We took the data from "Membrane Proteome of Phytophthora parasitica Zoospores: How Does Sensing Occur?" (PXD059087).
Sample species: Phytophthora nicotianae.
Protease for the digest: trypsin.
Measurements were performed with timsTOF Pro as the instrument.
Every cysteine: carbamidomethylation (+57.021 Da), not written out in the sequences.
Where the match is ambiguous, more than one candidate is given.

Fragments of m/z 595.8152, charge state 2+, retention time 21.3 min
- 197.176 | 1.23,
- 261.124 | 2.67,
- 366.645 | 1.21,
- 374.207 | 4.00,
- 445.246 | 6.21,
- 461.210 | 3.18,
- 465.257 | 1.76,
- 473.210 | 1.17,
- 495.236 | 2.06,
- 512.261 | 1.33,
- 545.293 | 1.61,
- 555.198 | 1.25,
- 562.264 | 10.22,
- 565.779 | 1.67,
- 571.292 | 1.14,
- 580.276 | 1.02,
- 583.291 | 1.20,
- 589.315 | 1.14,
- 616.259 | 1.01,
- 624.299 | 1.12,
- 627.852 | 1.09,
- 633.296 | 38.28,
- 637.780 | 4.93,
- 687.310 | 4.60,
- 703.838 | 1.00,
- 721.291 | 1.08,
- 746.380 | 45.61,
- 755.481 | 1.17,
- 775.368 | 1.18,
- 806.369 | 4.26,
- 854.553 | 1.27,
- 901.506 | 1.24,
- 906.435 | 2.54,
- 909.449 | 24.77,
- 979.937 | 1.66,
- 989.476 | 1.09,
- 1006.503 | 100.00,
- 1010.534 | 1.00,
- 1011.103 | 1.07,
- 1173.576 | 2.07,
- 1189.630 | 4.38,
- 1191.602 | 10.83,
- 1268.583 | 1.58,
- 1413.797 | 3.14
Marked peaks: 261.124 internal PY | 374.207 internal IPY | 445.246 b4 | 461.210 y4 | 495.236 y9-NH3++ | 562.264 y5 | 616.259 y6-NH3 | 633.296 y6 | 746.380 y7 | 909.449 y8 | 989.476 y9-NH3 | 1006.503 y9
First choice: AIPYIATNDGR
Probability: 0.99
Formula: C52H83N15O17 | Theoretical neutral mass: 1189.6091 Da | Intensity explained: 78% | Cleavages seen: 6 of 10 | Protein match: 40S ribosomal protein S4 (AM587_10005782, W2J7R6) | Taxon: Phytophthora nicotianae | Measured neutral mass: 1189.616 Da | Residues whose order the peaks leave open: A1-I2, N8-R11